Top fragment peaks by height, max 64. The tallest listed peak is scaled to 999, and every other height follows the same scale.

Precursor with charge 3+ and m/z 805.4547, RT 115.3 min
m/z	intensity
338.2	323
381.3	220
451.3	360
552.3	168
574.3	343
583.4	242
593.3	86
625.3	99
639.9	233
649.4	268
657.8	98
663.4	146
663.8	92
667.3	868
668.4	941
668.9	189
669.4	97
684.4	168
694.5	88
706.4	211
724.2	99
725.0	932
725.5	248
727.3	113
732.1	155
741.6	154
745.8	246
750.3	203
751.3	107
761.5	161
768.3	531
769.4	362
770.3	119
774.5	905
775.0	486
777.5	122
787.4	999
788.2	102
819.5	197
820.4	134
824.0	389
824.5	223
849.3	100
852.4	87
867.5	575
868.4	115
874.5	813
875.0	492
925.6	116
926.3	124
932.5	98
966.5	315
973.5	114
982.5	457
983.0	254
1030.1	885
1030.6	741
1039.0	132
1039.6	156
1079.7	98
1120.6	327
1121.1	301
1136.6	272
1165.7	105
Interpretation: (+304.21)-LEFLGDSVLGLVVTDTLYR (99%)
Mods: a TMTpro tag on the N-terminus; Molecular formula: C105[13C]7H181N23[15N]2O33; Calculated monoisotopic mass: 2413.3429 Da; Matched intensity: 57%; Bonds covered: 12 of 18; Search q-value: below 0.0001; Protein match: Ribonuclease 3 (rnc, A0A291QGE3); Species: Streptomyces formicae; Observed mass: 2413.342 Da; Stretches of unproven order: L1-F3, L4-V8
Assigned peaks: y2 = 338.2, y3 = 451.3, y4 = 552.3, y5 = 667.3, y6 = 768.3, y7 = 867.5, y8 = 966.5, y9 = 1079.7, y10 = 1136.6, y11++ = 625.3, b3 = 694.5, b8 = 1165.7, b9++ = 639.9, b10++ = 668.4, b11++ = 725.0, b12++ = 774.5, b13++ = 824.0, b14++ = 874.5, b15++ = 932.5, b16++ = 982.5, b17++ = 1039.6, b18++ = 1120.6, y5-H2O = 649.4, y6-H2O = 750.3, y17-H2O++ = 925.6, b17-H2O++ = 1030.1, y6-H2O iso1 = 751.3, y7 iso1 = 868.4

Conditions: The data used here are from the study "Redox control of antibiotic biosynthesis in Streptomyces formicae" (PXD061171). Organism(s): Streptomyces formicae. Recorded for this sample: material: whole-cell biomass; medium: SFM agar; time: 5 days growth. Proteins were cut into peptides with trypsin. Acquisition: CID on Orbitrap Eclipse. The fragment scans are low resolution (about ±0.5 m/z).